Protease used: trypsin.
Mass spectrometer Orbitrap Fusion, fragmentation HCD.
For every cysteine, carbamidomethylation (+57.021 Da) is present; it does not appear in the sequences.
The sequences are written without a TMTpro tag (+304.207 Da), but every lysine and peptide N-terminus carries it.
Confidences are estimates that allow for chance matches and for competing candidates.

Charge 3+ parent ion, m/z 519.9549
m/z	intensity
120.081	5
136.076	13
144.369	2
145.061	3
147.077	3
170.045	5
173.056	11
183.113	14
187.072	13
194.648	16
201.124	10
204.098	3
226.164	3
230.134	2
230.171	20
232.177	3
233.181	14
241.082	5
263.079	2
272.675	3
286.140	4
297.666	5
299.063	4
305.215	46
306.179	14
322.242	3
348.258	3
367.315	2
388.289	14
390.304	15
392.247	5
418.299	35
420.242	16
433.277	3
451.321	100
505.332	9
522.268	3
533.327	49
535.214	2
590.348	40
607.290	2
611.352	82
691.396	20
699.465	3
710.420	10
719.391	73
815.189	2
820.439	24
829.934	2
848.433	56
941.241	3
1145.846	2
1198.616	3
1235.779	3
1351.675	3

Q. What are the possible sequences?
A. LDGEEVCK 99%

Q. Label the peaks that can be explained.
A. [(451.321, "y_1"), (226.164, "y_1++"), (611.352, "y_2"), (306.179, "y_2++"), (710.420, "y_3"), (418.299, "b_1"), (533.327, "b_2"), (590.348, "b_3"), (719.391, "b_4"), (848.433, "b_5"), (297.666, "y_2-NH3++"), (390.304, "a_1"), (505.332, "a_2"), (691.396, "a_4"), (820.439, "a_5"), (145.061, "internal-DG-CO"), (173.056, "internal-DG"), (187.072, "internal-GE"), (305.215, "intact tag")]

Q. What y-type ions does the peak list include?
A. y1, y2 and y3.